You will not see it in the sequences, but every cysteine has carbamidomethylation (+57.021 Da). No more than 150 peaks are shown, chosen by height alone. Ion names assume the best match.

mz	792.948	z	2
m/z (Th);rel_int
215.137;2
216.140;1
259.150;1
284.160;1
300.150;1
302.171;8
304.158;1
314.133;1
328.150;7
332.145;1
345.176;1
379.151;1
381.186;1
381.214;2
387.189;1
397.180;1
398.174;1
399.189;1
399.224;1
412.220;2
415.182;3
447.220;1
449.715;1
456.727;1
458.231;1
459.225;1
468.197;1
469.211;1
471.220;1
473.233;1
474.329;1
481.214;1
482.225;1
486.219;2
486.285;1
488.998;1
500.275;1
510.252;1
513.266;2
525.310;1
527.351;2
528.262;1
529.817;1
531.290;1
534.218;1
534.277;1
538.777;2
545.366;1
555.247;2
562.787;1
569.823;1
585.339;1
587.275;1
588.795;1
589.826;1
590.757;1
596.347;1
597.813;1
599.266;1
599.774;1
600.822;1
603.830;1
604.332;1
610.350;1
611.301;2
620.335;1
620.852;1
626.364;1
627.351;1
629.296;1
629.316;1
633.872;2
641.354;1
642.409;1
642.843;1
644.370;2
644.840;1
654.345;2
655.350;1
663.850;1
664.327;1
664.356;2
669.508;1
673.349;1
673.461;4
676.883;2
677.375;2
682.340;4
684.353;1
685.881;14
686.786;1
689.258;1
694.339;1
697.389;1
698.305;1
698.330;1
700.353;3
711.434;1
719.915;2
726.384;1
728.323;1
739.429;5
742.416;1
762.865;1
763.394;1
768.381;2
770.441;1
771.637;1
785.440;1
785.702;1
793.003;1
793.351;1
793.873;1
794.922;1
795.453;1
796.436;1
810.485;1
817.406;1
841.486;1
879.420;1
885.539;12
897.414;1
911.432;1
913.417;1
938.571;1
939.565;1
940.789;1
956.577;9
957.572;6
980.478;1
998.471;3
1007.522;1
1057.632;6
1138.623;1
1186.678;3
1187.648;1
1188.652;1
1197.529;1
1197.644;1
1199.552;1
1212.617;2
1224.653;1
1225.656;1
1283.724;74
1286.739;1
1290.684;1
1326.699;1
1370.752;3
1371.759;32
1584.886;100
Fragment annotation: y4 at 474.329, y5 at 545.366, y6 at 673.461, y8 at 885.539, y9 at 956.577, y10 at 1057.632, y11 at 1186.678, y12 at 1283.724, y13 at 1370.752, y13++ at 685.881, y14++ at 742.416, b2 at 215.137, b3 at 302.171, b4 at 399.224, b5 at 528.262, b6 at 629.316, b7 at 700.353, b12 at 1212.617, y5-H2O at 527.351, y9-H2O at 938.571, y9-NH3 at 939.565, y13-H2O++ at 676.883, y13-NH3++ at 677.375, b3-H2O at 284.160, b4-H2O at 381.214, b5-H2O at 510.252, b6-H2O at 611.301, b7-H2O at 682.340, b12-H2O++ at 597.813, b13-H2O++ at 654.345, a5 at 500.275, p at 1584.886, int(SPE) at 314.133, int(PET) at 328.150, int(PETA) at 399.189, int(APDK) at 412.220, int(SPET) at 415.182, int(PDKAT) at 513.266, y9 isotope at 957.572
Possible identities:
- TISPETAPDKATIIK, 99%
PTMs: none | Chemical formula: C70H121N17O24 | Calculated monoisotopic mass: 1583.8770 Da | Source protein: Argininosuccinate synthase (argG, Q57FU2) | Residues: 212-226 | Order not fixed by the main ion series: P8-D9, I13-K15

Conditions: This sample is of Brucella abortus origin. Sample details: material: cell lysate; extract: Strep-tag affinity pull-down of MpcA (MagStrep XT beads). The digestion used trypsin. The spectra were recorded on timsTOF Pro.